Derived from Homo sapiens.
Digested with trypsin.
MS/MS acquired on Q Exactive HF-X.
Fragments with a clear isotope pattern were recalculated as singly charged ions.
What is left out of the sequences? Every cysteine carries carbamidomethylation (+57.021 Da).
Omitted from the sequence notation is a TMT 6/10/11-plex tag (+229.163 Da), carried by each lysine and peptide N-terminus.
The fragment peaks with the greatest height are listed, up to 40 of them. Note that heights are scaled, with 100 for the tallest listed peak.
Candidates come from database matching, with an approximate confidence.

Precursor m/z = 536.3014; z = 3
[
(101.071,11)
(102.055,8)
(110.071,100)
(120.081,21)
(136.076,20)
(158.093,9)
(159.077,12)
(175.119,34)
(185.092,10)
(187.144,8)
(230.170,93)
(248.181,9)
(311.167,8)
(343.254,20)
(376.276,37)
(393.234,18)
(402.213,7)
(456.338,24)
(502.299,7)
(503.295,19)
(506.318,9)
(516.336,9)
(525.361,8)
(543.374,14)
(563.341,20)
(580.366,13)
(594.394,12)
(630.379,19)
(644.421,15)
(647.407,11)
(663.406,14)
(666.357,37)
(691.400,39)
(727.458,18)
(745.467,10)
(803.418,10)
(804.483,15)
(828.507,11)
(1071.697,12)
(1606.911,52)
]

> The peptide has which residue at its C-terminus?
The residue is arginine (R).

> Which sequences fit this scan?
1. YLGQLHYLQSR (0.99)

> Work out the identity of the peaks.
175.12 (y1) | 503.30 (y4) | 666.36 (y5) | 803.42 (y6) | 402.21 (y6²⁺) | 393.23 (b1) | 506.32 (b2) | 563.34 (b3) | 691.40 (b4) | 804.48 (b5) | 158.09 (y1-NH3) | 663.41 (a4) | 101.07 (imm. Q) | 110.07 (imm. H) | 136.08 (imm. Y) | 230.17 (intact tag)

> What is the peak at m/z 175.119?
At m/z 175.119: y1, corresponding to the last residue (R), charge 1+.

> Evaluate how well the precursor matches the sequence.
Calculated m/z 536.3016 implies an error of -0.4 ppm.